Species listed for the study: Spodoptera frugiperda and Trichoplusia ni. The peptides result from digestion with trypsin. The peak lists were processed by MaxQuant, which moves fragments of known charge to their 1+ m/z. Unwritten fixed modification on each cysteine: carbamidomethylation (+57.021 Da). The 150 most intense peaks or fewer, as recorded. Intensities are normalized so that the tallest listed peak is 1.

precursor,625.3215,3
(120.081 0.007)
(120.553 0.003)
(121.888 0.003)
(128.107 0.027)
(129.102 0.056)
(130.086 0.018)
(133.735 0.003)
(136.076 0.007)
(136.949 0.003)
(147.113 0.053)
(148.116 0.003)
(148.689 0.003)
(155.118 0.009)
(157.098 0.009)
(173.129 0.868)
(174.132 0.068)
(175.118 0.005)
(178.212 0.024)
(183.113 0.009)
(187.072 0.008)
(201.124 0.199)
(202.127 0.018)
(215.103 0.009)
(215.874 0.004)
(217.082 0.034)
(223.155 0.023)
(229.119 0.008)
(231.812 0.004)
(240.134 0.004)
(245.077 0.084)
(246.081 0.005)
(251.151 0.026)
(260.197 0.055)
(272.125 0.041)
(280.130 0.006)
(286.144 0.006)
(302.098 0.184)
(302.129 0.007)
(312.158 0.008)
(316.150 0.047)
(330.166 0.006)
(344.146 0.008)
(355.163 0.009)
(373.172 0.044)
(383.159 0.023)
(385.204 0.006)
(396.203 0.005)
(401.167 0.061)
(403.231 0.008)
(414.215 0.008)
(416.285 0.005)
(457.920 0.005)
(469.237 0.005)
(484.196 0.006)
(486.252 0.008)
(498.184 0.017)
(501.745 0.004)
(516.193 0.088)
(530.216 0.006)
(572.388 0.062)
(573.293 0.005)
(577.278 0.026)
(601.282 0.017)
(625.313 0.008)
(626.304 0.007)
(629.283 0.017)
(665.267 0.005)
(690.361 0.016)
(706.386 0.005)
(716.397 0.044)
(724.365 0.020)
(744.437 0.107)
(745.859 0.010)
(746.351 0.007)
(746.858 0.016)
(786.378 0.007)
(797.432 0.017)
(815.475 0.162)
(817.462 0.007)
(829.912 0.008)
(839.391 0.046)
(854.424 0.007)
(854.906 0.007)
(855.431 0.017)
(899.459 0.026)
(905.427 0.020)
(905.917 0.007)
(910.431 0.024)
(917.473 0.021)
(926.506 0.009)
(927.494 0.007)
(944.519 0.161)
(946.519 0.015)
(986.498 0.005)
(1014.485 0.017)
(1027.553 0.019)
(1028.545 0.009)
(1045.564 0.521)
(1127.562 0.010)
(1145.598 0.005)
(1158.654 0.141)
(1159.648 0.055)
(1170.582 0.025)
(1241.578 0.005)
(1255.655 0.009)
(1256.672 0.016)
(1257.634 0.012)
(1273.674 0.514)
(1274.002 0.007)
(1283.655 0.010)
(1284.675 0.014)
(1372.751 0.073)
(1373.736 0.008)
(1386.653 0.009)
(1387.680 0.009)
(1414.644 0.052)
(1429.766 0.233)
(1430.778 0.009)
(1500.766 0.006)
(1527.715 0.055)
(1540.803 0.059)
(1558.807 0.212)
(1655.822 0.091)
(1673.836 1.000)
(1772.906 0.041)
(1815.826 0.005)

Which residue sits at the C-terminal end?
Lysine (K).

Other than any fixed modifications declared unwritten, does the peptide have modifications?
No.

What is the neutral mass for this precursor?
1872.943 Da, calculated as (m/z − 1.00728) × 3.

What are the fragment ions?
147.113,y(1) +K
260.197,y(2) +L
416.285,y(4) +GV
572.388,y(5) +R
744.437,y(7) +GD
815.475,y(8) +A
944.519,y(9) +E
1045.564,y(10) +T
1158.654,y(11) +I
1273.674,y(12) +D
1372.751,y(13) +V
1429.766,y(14) +G
1558.807,y(15) +E
1673.836,y(16) +D
1772.906,y(17) +V
201.124,b(2) +TV
316.150,b(3) +D
601.282,b(6) +EGV
129.102,y(1)-H2O
130.086,y(1)-NH3
926.506,y(9)-H2O
927.494,y(9)-NH3
1027.553,y(10)-H2O
1255.655,y(12)-H2O
706.386,y(14)-H2O²⁺
1540.803,y(15)-H2O
1655.822,y(16)-H2O
183.113,b(2)-H2O
173.129,a(2)
573.293,a(6)
157.098,internal-GV
187.072,internal-EG
215.103,internal-VD
217.082,internal-DE-CO
229.119,internal-DI
245.077,internal-DE
272.125,internal-GVD
302.098,internal-DEG
312.158,internal-DIT-H2O
330.166,internal-DIT
344.146,internal-VDE
401.167,internal-VDEG
148.116,y(1) M+1
174.132,a(2) M+1
202.127,b(2) M+1
246.081,internal-DE M+1
1159.648,y(11) M+1
1430.778,y(14) M+1

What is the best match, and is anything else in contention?
TVDEGVDITEAGDRGVLK 0.99

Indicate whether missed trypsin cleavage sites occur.
Uncut after R14; total 1.